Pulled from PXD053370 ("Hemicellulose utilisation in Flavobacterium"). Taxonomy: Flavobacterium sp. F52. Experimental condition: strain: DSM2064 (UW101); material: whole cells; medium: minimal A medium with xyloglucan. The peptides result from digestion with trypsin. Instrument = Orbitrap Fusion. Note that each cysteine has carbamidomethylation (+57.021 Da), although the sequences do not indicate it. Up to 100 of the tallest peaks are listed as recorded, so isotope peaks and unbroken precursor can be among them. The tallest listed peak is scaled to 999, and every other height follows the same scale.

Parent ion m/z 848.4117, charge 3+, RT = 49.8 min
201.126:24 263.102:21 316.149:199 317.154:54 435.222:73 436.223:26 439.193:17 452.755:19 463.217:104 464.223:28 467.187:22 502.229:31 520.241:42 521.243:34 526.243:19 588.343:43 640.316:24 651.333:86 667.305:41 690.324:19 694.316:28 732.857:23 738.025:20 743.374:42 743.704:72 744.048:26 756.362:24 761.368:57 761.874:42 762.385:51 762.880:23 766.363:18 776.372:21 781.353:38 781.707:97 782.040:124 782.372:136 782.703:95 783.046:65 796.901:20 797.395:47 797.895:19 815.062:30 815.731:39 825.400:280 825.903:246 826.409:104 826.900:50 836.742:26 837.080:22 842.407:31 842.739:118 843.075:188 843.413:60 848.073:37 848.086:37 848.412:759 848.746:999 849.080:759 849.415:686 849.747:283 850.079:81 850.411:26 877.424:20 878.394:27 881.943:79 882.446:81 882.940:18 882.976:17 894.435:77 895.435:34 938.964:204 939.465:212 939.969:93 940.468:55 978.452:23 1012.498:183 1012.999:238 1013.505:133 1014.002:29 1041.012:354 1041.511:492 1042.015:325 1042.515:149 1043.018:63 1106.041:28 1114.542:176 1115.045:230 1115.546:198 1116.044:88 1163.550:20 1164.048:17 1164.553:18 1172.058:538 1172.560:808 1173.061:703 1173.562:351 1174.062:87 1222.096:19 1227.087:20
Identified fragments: [(588.343, "y5"), (651.333, "y11++"), (732.857, "y12++ +Y"), (761.368, "y13++ +G"), (796.901, "y14++ +A"), (825.400, "y15++ +G"), (881.943, "y16++ +L"), (938.964, "y17++ +N"), (1012.498, "y18++ +F"), (1041.012, "y19++ +G"), (1114.542, "y20++ +F"), (1172.058, "y21++ +D"), (781.707, "y21+++"), (201.126, "b2 +TV"), (316.149, "b3 +D"), (463.217, "b4 +F"), (520.241, "b5 +G"), (667.305, "b6 +F"), (781.353, "b7 +N"), (894.435, "b8 +L"), (690.324, "b13++"), (978.452, "b18++"), (1106.041, "y20-NH3++"), (1163.550, "y21-NH3++"), (502.229, "b5-H2O"), (435.222, "a4"), (842.407, "prec-H2O+++"), (842.739, "prec-NH3+++"), (848.412, "prec+++"), (263.102, "int DF"), (317.154, "b3 M+1"), (436.223, "a4 M+1"), (464.223, "b4 M+1"), (761.874, "y13++ M+1"), (782.040, "y21+++ M+1"), (782.372, "y21+++ M+2"), (782.703, "y21+++ M+3"), (825.903, "y15++ M+1"), (826.409, "y15++ M+2"), (843.075, "prec-NH3+++ M+1"), (843.413, "prec-NH3+++ M+2"), (848.746, "prec+++ M+1"), (849.080, "prec+++ M+2"), (849.415, "prec+++ M+3"), (882.446, "y16++ M+1"), (882.940, "y16++ M+2"), (895.435, "b8 M+1"), (939.465, "y17++ M+1"), (939.969, "y17++ M+2"), (940.468, "y17++ M+3"), (1012.999, "y18++ M+1"), (1013.505, "y18++ M+2"), (1014.002, "y18++ M+3"), (1041.511, "y19++ M+1"), (1042.015, "y19++ M+2"), (1042.515, "y19++ M+3"), (1115.045, "y20++ M+1"), (1115.546, "y20++ M+2"), (1116.044, "y20++ M+3"), (1164.048, "y21-NH3++ M+1"), (1164.553, "y21-NH3++ M+2"), (1172.560, "y21++ M+1"), (1173.061, "y21++ M+2"), (1173.562, "y21++ M+3")]
First choice: TVDFGFNLGAGYHFTDNVSVNLR [99%]
Formula: C115H167N31O35
Share of listed intensity explained: 89%
Cleavages seen: 13 of 22
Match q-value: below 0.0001
Order not shown by the fragments: T1-V2, F14-V18, S19-R23